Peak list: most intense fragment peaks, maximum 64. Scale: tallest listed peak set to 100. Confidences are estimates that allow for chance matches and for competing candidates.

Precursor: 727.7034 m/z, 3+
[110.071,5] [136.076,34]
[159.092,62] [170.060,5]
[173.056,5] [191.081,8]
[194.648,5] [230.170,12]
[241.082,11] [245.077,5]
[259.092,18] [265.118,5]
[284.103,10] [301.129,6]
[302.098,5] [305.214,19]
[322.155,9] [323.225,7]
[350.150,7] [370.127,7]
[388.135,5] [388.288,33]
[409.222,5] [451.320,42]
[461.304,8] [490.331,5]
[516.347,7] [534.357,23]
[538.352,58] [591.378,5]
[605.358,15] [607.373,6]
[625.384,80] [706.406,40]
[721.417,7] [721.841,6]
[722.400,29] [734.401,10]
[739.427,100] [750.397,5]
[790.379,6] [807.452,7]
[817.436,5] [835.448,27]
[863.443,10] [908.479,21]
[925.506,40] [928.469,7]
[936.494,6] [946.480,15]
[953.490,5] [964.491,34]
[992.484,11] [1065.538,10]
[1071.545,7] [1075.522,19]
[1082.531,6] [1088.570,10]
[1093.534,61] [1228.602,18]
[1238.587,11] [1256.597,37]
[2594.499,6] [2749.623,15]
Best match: TK(tmtpro)GDEEEYWNSSK(tmtpro) (prob. 99%)
Elemental formula: C83[13C]14H147N19[15N]4O33
Precursor error: +0.0 ppm
Intensity explained: 85%
Cleavages seen: 11 of 12
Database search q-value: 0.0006
From protein: Spermatogenesis-defective protein 39 homolog (Vipas39, Q5PQN6)
Location: 4-16
Organism: Rattus norvegicus
Observed mass: 2180.088 Da
Peak annotations:
* 136.076 = Imm-Y
* 159.092 = Imm-W
* 173.056 = internal GD
* 241.082 = internal EE-18
* 245.077 = internal DE
* 259.092 = internal EE
* 301.129 = internal WN
* 302.098 = internal GDE
* 305.214 = intact tag
* 322.155 = internal YW-28
* 350.150 = internal YW
* 370.127 = internal EEE-18
* 388.135 = internal EEE
* 409.222 = b(5)-18^2
* 451.320 = y(1)
* 490.331 = internal K(tmtpro)G
* 516.347 = b(2)-18
* 534.357 = b(2)
* 538.352 = y(2)
* 591.378 = b(3)
* 605.358 = internal K(tmtpro)GD
* 607.373 = y(3)-18
* 625.384 = y(3)
* 706.406 = b(4)
* 721.417 = y(4)-18
* 721.841 = b(9)^2
* 722.400 = y(4)-17
* 734.401 = internal K(tmtpro)GDE
* 739.427 = y(4)
* 807.452 = a(5)
* 817.436 = b(5)-18
* 835.448 = b(5)
* 908.479 = y(5)-17
* 925.506 = y(5)
* 936.494 = a(6)
* 946.480 = b(6)-18
* 964.491 = b(6)
* 1065.538 = a(7)
* 1071.545 = y(6)-17
* 1075.522 = b(7)-18
* 1088.570 = y(6)
* 1093.534 = b(7)
* 1228.602 = a(8)
* 1238.587 = b(8)-18
* 1256.597 = b(8)

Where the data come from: Taxon: Rattus norvegicus. Experimental condition: material: hippocampus; time: young adult (8 weeks old at start); tmt mix: ethanol gavage and water gavage rats; fraction: 14. Digestion of the proteins employed trypsin. The peptides were measured on Q Exactive HF.